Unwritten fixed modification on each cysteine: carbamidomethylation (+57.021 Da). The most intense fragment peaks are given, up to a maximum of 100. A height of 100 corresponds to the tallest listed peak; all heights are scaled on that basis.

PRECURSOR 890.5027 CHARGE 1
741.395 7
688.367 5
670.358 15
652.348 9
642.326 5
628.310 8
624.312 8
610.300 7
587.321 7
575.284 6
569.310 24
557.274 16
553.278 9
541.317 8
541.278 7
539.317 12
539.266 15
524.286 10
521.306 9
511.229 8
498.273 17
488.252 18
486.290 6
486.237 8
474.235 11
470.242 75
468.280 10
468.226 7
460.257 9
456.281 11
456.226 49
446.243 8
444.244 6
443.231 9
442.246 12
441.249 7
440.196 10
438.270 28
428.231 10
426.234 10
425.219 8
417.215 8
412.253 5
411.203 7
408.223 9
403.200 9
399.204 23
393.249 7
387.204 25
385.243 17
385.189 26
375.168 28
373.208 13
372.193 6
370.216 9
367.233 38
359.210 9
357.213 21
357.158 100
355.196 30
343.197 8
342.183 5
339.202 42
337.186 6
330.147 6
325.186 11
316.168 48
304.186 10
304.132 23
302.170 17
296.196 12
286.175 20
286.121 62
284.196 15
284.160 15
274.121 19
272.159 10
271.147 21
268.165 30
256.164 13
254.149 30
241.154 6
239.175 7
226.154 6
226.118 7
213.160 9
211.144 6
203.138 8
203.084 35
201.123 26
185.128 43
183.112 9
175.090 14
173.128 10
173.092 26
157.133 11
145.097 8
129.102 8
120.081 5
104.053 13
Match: IAMATVTAL (0.99)
Theoretical neutral mass: 889.4943 Da
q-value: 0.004
Residues whose order the peaks leave open: I1-A2, A8-L9
Peak assignments: 104.053: imm M | 157.133: a2 | 185.128: b2 | 203.138: y2 | 254.149: internal ATV-H2O | 272.159: internal ATV | 274.121: internal AMA | 284.160: internal TVT-H2O | 286.121: internal MAT-H2O | 286.175: y3-H2O | 302.170: internal TVT | 304.132: internal MAT | 304.186: y3 | 316.168: b3 | 359.210: a4 | 373.208: internal ATVT | 375.168: internal AMAT | 385.243: y4-H2O | 387.204: b4 | 403.200: internal MATV | 460.257: a5 | 470.242: b5-H2O | 486.290: y5-H2O | 488.252: b5 | 569.310: b6-H2O | 587.321: b6 | 670.358: b7-H2O | 688.367: b7 | 741.395: b8-H2O

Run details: Sample conditions: organism: Homo sapiens infected with Mycobacterium bovis BCG; strain: THP-1; material: macrophage-like cells (PMA-differentiated); treatment: infection with BCG-GFP; extract: HLA class I-bound peptides (W6/32 immunoprecipitation); fraction: pooled even HPLC fractions. The analysis was done without digesting the sample with a protease. The instrument was Orbitrap Fusion Lumos.